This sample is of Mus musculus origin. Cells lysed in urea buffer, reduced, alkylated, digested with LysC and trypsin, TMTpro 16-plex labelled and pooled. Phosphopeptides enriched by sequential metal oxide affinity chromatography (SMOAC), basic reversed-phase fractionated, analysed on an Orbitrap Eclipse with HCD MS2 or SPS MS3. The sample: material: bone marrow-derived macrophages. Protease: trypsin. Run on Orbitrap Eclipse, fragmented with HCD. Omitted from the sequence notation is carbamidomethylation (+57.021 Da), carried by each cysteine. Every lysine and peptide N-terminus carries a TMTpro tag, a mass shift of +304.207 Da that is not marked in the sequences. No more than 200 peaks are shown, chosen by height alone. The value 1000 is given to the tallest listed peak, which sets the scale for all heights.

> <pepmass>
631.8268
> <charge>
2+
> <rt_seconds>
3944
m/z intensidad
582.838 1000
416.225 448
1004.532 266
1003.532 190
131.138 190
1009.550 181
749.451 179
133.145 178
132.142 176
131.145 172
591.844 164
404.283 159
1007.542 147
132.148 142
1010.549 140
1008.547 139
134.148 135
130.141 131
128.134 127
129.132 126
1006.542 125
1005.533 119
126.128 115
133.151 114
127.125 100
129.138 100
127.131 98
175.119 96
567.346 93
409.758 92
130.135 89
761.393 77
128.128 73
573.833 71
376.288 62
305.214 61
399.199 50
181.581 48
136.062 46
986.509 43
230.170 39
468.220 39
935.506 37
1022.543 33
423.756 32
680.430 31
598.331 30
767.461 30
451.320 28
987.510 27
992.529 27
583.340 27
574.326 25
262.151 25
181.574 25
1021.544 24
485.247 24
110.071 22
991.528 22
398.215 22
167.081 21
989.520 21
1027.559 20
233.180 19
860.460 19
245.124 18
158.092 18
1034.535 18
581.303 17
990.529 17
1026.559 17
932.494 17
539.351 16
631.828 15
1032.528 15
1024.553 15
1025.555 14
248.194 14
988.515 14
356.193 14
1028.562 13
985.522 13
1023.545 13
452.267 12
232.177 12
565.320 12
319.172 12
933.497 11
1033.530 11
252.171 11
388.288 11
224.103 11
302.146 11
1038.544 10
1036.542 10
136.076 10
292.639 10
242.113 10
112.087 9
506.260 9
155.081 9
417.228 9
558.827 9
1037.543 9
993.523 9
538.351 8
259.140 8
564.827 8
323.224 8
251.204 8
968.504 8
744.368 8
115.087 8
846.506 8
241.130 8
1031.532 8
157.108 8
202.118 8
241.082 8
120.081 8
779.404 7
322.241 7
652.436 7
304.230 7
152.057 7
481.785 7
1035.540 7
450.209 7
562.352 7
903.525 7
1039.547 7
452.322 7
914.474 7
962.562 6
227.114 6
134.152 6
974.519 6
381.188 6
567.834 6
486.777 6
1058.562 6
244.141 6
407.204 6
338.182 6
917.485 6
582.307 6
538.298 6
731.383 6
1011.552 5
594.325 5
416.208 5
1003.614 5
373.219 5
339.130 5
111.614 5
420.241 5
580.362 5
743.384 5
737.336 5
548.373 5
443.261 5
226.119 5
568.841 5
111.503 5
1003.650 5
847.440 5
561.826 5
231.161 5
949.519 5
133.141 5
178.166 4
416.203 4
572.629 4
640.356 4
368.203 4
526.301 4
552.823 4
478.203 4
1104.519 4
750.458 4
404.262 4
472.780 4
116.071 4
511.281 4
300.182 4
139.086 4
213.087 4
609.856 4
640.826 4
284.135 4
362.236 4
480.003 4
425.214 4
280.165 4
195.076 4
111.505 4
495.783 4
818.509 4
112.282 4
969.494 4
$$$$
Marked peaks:
m/z 175.119: y1 +R
m/z 262.151: y2 +S
m/z 319.172: y3 +G
m/z 416.225: y4 +P
m/z 404.283: b1 +V
m/z 567.346: b2 +Y
m/z 680.430: b3 +L
m/z 157.108: y1-H2O
m/z 158.092: y1-NH3
m/z 244.141: y2-H2O
m/z 245.124: y2-NH3
m/z 302.146: y3-NH3
m/z 398.215: y4-H2O
m/z 399.199: y4-NH3
m/z 485.247: y5-H3PO4
m/z 598.331: y6-H3PO4
m/z 761.393: y7-H3PO4
m/z 749.451: b4-H3PO4
m/z 846.506: b5-H3PO4
m/z 903.525: b6-H3PO4
m/z 376.288: a1
m/z 539.351: a2
m/z 652.436: a3
m/z 582.838: prec-H3PO4^2+
m/z 631.828: prec^2+
m/z 155.081: PG internal
m/z 224.103: PGS-H2O internal
m/z 242.113: PGS internal
m/z 112.087: Imm-R-NH3
m/z 136.076: Imm-Y
m/z 305.214: tag ion
m/z 126.128: reporter
m/z 127.125: reporter
m/z 127.131: reporter
m/z 128.128: reporter
m/z 128.134: reporter
m/z 129.132: reporter
m/z 129.138: reporter
m/z 130.135: reporter
m/z 130.141: reporter
m/z 131.138: reporter
m/z 131.145: reporter
m/z 132.142: reporter
m/z 132.148: reporter
m/z 133.141: reporter
m/z 133.145: reporter
m/z 133.151: reporter
m/z 134.148: reporter
m/z 134.152: reporter
m/z 417.228: y4 13C
m/z 583.340: prec-H3PO4^2+ 13C
m/z 750.458: b4-H3PO4 13C
Assignment: VYLS(+79.97)PGSR, 99%
Molecular formula: C47[13C]7H89N12[15N]2O18P
Mass error: -0.2 ppm
Bond coverage: 7 of 7
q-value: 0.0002